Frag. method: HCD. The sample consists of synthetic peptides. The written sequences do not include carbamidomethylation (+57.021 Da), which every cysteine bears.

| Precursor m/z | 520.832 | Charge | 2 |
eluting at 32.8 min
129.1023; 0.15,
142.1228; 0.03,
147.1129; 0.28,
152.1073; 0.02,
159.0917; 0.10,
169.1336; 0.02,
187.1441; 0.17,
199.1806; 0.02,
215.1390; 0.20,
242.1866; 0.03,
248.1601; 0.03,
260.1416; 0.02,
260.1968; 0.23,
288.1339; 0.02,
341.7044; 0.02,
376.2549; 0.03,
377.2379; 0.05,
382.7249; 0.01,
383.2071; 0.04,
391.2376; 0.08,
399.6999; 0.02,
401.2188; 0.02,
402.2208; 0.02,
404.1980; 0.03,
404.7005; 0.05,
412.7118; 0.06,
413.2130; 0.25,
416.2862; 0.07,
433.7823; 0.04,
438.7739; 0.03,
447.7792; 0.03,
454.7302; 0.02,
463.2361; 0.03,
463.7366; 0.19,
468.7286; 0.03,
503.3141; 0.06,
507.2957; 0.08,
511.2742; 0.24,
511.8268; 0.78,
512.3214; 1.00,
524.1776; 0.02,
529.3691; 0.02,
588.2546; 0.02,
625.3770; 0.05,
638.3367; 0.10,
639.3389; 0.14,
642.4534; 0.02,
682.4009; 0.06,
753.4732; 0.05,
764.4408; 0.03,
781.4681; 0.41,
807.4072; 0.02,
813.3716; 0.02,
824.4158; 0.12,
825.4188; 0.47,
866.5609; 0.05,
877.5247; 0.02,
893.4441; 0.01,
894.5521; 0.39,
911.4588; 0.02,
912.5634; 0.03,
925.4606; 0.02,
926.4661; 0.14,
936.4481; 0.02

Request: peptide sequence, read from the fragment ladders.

The 2+ precursor ion, m/z 520.832, has neutral mass 1039.649 Da.

Here is the y series, read from the C-terminus and starting from water plus a proton (19.018):
y1 147.1129: +128.0951 = K
y2 260.1968: +113.0839 = L/I
y? 416.2862: +156.0894 = a gap consistent with R, or G + V
y? 529.3691: +113.0829 = L/I
y? 642.4534: +113.0843 = L/I
Between the last y ion and the whole peptide (MH+): 398.20 = an unassigned stretch

b ladder, starting at 1.007 for a proton, read from the N-terminus:
b? 625.3770: +624.3697 = an unassigned stretch
b? 682.4009: +57.0239 = G
b? 781.4681: +99.0672 = V
b? 894.5521: +113.0840 = L/I
Delta (MH+ - H2O - last b): 128.09 = K

So far the sequence reads {398.20}LLGVLK, with masses in place of the unread parts. L stands for leucine or isoleucine, which have the same mass.

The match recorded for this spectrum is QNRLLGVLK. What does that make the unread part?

398.20: QNR, 398.203 by calculation
Total: 1039.650 Da calculated, 1039.649 Da from the precursor.

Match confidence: 0.99
Peak labels: precursor-NH3++ 512.3214 | precursor-H2O++ 511.8268 | b7+ 781.4681 | b8+ 894.5521 | y1+ 147.1129 | y2+ 260.1968 | y1-H2O+ 129.1023 | b7++ 391.2376 | y4+ 416.2862 | b6+ 682.4009 | a7+ 753.4732 | b5+ 625.3770 | a8+ 866.5609 | b8++ 447.7792 | y2-H2O+ 242.1866 | b7-NH3+ 764.4408 | b8-H2O++ 438.7739 | b8-NH3+ 877.5247 | y5+ 529.3691 | b6++ 341.7044 | y6+ 642.4534 | b7-NH3++ 382.7249
Apparently also in the isolation window: LTWMMKTK [z=2] - b2+ 215.1390 | y2+ 248.1601 | y3+ 376.2549 | b3+ 401.2188 | y4+ 507.2957 | y5+ 638.3367 | y6+ 824.4158 | y7+ 925.4606